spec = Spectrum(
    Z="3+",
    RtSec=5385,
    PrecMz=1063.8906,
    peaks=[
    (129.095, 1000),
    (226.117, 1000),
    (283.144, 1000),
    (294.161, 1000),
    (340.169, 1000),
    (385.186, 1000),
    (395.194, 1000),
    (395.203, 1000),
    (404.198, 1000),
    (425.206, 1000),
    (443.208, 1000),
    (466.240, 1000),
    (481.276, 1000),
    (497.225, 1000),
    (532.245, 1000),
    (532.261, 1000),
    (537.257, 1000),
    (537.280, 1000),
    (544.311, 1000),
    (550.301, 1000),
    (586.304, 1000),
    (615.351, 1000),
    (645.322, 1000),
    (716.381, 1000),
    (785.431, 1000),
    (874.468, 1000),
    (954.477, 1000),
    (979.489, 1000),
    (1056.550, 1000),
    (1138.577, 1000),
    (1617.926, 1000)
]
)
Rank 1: LPSFAELAGTSPSGSGLPAGAALSAATQAAAATM[Oxidation]K
P(correct): 0.60
Observed mass: 3188.650 Da
What each peak is:
int PAG 226.117
y7^2 340.169
y3 395.194
y8-H2O^2 395.203
y8^2 404.198
y4 466.240
int PAGAAL 481.276
y5 537.280
b6 645.322
y16-H2O^2 716.381
y10 979.489
b11-H2O 1056.550

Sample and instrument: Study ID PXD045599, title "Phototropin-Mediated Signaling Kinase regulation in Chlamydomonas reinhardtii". Source species: Chlamydomonas reinhardtii. Peptides were produced with trypsin as the protease. The mass spectrometer used for acquisition was TripleTOF 5600.